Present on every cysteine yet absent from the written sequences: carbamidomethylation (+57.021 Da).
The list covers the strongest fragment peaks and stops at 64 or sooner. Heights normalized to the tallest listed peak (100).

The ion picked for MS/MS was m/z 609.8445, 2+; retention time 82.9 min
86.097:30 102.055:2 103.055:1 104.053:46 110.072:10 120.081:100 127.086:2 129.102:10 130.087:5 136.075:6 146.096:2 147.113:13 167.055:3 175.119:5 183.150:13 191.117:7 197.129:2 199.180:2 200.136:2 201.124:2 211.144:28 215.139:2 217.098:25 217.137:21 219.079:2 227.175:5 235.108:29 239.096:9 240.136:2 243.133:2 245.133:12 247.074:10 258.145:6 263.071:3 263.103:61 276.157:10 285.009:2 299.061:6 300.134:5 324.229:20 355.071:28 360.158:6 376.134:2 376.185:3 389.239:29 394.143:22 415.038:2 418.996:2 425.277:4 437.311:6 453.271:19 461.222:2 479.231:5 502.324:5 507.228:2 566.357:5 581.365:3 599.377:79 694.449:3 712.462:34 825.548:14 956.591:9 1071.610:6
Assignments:
  86.097 immonium L/I
  102.055 immonium E
  104.053 immonium M
  120.081 immonium F
  129.102 y1-H2O
  130.087 y1-NH3
  147.113 y1
  183.150 int. IP-CO
  199.180 int. II-CO
  211.144 int. IP
  215.139 int. LE-CO
  217.137 int. MI-CO
  219.079 int. DM-CO
  227.175 int. II
  235.108 a2
  243.133 int. LE
  245.133 int. MI
  247.074 int. DM
  258.145 y2-H2O
  263.103 b2
  276.157 y2
  324.229 int. IIP
  360.158 int. DMI
  376.134 b3-H2O
  389.239 y3
  394.143 b3
  437.311 int. IIPI
  453.271 int. PILE
  479.231 a4
  502.324 y4
  507.228 b4
  581.365 y5-H2O
  599.377 y5
  694.449 y6-H2O
  712.462 y6
  825.548 y7
  956.591 y8
  1071.610 y9
Possible sequences:
  FDMIIPILEK [0.99]
Elemental formula: C58H95N11O15S | Theoretical neutral mass: 1217.6730 Da | Precursor mass error: +1.2 ppm | Intensity explained: 83% | Cleavages seen: 9 of 9 | Source protein: Protein kinase domain-containing protein (DPMN_108067, A0A9D4K8C6) | Position in protein: 436-445 | Stretches of unproven order: none

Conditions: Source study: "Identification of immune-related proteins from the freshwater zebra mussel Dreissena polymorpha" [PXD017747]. The sample is from Dreissena polymorpha. Peptides were produced with trypsin as the protease. Measured on Q Exactive HF.